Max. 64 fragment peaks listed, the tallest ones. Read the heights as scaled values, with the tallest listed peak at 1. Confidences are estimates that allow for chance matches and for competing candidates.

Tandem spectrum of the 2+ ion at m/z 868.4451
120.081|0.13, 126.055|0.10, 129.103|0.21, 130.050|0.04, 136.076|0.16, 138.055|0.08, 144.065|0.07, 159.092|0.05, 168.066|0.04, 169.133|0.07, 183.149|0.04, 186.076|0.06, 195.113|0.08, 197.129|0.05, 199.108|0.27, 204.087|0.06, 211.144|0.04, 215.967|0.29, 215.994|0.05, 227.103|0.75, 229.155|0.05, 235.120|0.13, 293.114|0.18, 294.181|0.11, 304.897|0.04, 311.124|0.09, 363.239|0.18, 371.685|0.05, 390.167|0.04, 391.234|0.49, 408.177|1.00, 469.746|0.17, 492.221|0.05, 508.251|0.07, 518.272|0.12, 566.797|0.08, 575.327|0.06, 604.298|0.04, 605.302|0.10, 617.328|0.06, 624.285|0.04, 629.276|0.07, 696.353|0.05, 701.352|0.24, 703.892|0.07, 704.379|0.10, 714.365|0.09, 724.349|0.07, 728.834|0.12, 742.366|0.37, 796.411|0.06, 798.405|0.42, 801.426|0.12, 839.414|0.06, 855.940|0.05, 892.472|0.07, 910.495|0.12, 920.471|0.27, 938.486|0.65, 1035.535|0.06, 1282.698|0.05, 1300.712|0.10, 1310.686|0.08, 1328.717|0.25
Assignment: HPEGAHLPVPPPVPEY
Confidence: almost certain, 99%
Modifications: none | Elemental formula: C82H118N20O22 | Calculated mass: 1734.8730 Da | Bonds covered: 10 of 15 | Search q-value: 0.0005 | Protein match: Pupal cuticle protein Edg-78E (HERILL_LOCUS13156, A0A7R8V1D0) | Species: Hermetia illucens | Measured neutral mass: 1734.876 Da
Explained peaks:
408.177 y3
227.103 internal PE
938.486 b9
391.234 internal PVPP
798.405 y7
742.366 b7
199.108 internal PE-28
920.471 b9-18
1328.717 b13
701.352 y6
293.114 y2-18
469.746 b9^2
136.076 immonium Y
235.120 b2
910.495 a9
518.272 b10^2
294.181 internal PVP
704.379 b14-18^2
1300.712 a13
605.302 internal PEGAHL
714.365 a7
311.124 y2
566.797 b11^2
195.113 internal PP
169.133 internal PV-28
629.276 b6
724.349 b7-18
839.414 b8
1035.535 b10
617.328 internal PPPVPE
197.129 internal PV
492.221 b5
183.149 internal LP-28
604.298 y5
390.167 y3-18
211.144 internal LP

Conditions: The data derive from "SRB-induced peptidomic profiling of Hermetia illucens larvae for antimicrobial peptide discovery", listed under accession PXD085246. The sample was obtained from Hermetia illucens. Sample preparation did not include digestion with a protease. These are HCD spectra acquired on Q Exactive HF-X.